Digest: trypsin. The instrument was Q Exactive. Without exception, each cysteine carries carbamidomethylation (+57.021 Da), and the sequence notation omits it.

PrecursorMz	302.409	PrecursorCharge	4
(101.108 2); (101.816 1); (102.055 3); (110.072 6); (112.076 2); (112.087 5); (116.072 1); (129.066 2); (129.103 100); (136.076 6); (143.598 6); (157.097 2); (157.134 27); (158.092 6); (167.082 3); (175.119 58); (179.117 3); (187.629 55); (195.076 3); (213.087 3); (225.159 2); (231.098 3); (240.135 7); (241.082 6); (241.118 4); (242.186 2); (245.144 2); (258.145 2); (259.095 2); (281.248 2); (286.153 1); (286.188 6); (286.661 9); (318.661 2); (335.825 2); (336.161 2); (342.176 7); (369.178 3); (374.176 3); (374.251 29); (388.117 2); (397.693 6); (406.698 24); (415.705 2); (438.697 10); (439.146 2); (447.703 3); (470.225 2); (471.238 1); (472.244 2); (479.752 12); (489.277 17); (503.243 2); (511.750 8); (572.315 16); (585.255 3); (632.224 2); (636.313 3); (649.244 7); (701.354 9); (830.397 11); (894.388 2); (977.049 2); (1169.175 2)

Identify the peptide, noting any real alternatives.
{"AIKEEM(ox)DAKR": 0.99}

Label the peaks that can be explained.
y(1) 175.119
y(3) 374.251
y(3)²⁺ 187.629
y(4) 489.277
y(4)²⁺ 245.144
y(5) 636.313
y(5)²⁺ 318.661
y(7)²⁺ 447.703
y(8)²⁺ 511.750
y(1)-NH3 158.092
y(2)-NH3 286.188
y(2)-NH3²⁺ 143.598
y(3)-NH3²⁺ 179.117
y(5)-CH4SO 572.315
y(5)-CH4SO²⁺ 286.661
y(6)-CH4SO 701.354
y(6)-H2O²⁺ 374.176
y(7)-CH4SO 830.397
y(7)-CH4SO²⁺ 415.705
y(7)-H2O²⁺ 438.697
y(8)-CH4SO²⁺ 479.752
a(2) 157.134
int. KE-H2O 240.135
int. IK 242.186
int. KE 258.145
imm K 101.108
imm E 102.055
imm R-NH3 112.087

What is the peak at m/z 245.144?
m/z 245.144 = y(4)²⁺; the last 4 residues (DAKR), charge 2+.